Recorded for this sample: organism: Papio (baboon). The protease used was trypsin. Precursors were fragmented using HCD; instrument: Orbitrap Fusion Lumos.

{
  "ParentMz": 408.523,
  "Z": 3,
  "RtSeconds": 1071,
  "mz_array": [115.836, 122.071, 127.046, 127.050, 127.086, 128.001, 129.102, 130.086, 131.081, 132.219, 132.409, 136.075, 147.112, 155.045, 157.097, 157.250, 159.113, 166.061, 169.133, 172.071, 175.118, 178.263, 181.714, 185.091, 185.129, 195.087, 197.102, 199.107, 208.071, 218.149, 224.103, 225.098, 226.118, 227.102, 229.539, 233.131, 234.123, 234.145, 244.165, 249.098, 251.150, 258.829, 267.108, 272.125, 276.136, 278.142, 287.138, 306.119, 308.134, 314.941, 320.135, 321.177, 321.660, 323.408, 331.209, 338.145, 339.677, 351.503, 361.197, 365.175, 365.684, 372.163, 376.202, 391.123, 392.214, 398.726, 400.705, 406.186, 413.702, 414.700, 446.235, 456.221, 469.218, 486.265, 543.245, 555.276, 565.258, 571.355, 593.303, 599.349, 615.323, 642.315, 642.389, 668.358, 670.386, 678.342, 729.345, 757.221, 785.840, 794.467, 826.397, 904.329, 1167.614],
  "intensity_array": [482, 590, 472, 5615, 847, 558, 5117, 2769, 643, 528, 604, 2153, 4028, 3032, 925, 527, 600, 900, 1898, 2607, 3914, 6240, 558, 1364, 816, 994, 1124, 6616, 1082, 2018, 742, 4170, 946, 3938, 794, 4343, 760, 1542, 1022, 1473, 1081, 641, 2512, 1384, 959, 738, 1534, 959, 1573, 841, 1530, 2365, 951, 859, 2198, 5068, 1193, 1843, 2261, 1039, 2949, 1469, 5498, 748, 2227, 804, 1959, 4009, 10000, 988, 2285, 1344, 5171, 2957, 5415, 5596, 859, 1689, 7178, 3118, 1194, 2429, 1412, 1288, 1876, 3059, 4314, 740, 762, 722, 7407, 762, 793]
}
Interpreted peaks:
| m/z | ion |
|---|---|
| 175.118 | y1+ |
| 406.186 | y3+ |
| 543.245 | y4+ |
| 272.125 | y4++ |
| 642.315 | y5+ |
| 321.660 | y5++ |
| 729.345 | y6+ |
| 365.175 | y6++ |
| 826.397 | y7+ |
| 413.702 | y7++ |
| 351.503 | y9+++ |
| 172.071 | b2+ |
| 469.218 | y8-H2O++ |
| 155.045 | b2-NH3+ |
Leading candidate: GNPEPSVHC[Carbamidomethyl]AR [firm, 99%]
Mods: carbamidomethylation on C9
Chemical formula: C49H78N18O17S
Backbone bonds with an ion: 7 of 10
Precursor neutral mass: 1222.547 Da
Order not shown by the fragments: G1-N2, P3-E4, C9-A10